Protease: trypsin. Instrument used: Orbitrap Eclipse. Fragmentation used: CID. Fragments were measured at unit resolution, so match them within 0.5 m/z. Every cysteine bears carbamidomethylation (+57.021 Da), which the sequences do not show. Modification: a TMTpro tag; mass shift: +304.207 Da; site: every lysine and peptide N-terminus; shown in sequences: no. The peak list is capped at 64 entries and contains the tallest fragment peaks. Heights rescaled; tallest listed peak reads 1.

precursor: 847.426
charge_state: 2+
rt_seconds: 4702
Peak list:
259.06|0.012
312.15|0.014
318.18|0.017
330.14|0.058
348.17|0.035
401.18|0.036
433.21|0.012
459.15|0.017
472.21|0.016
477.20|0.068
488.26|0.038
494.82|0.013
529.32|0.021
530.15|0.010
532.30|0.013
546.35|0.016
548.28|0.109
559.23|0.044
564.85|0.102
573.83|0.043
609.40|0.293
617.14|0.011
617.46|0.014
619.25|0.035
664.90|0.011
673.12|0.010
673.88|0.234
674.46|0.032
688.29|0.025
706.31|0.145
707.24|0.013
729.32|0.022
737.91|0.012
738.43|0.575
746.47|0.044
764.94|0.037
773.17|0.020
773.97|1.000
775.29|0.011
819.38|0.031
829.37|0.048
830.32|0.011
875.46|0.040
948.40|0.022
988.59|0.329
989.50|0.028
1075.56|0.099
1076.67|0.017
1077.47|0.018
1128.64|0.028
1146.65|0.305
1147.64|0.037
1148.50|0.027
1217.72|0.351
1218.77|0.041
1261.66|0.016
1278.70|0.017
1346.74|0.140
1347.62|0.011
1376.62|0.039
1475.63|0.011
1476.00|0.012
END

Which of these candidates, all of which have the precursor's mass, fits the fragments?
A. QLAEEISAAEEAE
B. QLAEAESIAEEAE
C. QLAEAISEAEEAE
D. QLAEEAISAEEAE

Answer: A
In terms of matched b and y ions, the counts are 21 for A, 15 for B, 15 for C and 17 for D.

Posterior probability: 0.99
Peak annotations: y3+ (348.17); y4+ (477.20); y5+ (548.28); y6+ (619.25); y7+ (706.31); y8+ (819.38); y9+ (948.40); b3+ (617.46); b4+ (746.47); b5+ (875.46); b6+ (988.59); b7+ (1075.56); b8+ (1146.65); b9+ (1217.72); b10+ (1346.74); y3-H2O+ (330.14); y7-H2O+ (688.29); b2-NH3+ (529.32); b4-NH3+ (729.32); b8-H2O+ (1128.64); y7+ isotope (707.24); b6+ isotope (989.50); b7+ isotope (1076.67); b8+ isotope (1147.64); b9+ isotope (1218.77); b10+ isotope (1347.62)